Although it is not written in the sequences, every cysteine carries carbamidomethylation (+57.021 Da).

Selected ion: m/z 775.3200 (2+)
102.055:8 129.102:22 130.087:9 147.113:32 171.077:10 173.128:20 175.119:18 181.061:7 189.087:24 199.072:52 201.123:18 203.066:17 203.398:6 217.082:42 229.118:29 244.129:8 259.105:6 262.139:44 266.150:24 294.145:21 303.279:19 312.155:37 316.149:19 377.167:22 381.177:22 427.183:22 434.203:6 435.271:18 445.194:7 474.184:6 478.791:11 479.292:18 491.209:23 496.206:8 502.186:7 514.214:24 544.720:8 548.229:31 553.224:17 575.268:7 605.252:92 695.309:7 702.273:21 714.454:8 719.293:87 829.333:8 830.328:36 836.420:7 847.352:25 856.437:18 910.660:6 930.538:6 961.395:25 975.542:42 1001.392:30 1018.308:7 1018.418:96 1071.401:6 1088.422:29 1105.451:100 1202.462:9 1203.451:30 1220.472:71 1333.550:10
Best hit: ESLDSGNQNGGNDDK
Match confidence: 99%
PTMs: none
Elemental formula: C58H92N20O30
Bond coverage: 13 of 14
Precursor neutral mass: 1548.625 Da
Residues the ladder does not order: E1-S2
Peak labels:
102.055 8 a1
129.102 22 y1-H2O
130.087 9 y1-NH3
147.113 32 y1
171.077 10 unassigned
173.128 20 int(SL-CO)
175.119 18 unassigned
181.061 7 unassigned
189.087 24 a2
199.072 52 b2-H2O
201.123 18 int(SL)
203.066 17 int(DS)
203.398 6 unassigned
217.082 42 b2
229.118 29 int(LD)
244.129 8 y2-H2O
259.105 6 int(SGN)
262.139 44 y2
266.150 24 unassigned
294.145 21 unassigned
303.279 19 unassigned
312.155 37 b3-H2O
316.149 19 int(SLD)
377.167 22 y3
381.177 22 unassigned
427.183 22 b4-H2O
434.203 6 unassigned
435.271 18 unassigned
445.194 7 b4
474.184 6 y4-NH3
478.791 11 unassigned
479.292 18 unassigned
491.209 23 y4
496.206 8 unassigned
502.186 7 unassigned
514.214 24 b5-H2O
544.720 8 y11-NH3^2+
548.229 31 y5
553.224 17 y11^2+
575.268 7 unassigned
605.252 92 y6
695.309 7 unassigned
702.273 21 y7-NH3
714.454 8 unassigned
719.293 87 y7
829.333 8 y8-H2O
830.328 36 y8-NH3
836.420 7 unassigned
847.352 25 y8
856.437 18 unassigned
910.660 6 unassigned
930.538 6 unassigned
961.395 25 y9
975.542 42 unassigned
1001.392 30 y10-NH3
1018.308 7 unassigned
1018.418 96 y10
1071.401 6 unassigned
1088.422 29 y11-NH3
1105.451 100 y11
1202.462 9 y12-H2O
1203.451 30 y12-NH3
1220.472 71 y12
1333.550 10 y13

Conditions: organism=Homo sapiens. Sample conditions: strain: HEK293; material: cells; extract: total proteome; method: SILAC labelling; fraction: 04. Proteolysis was carried out with trypsin. Which fragmentation method? HCD.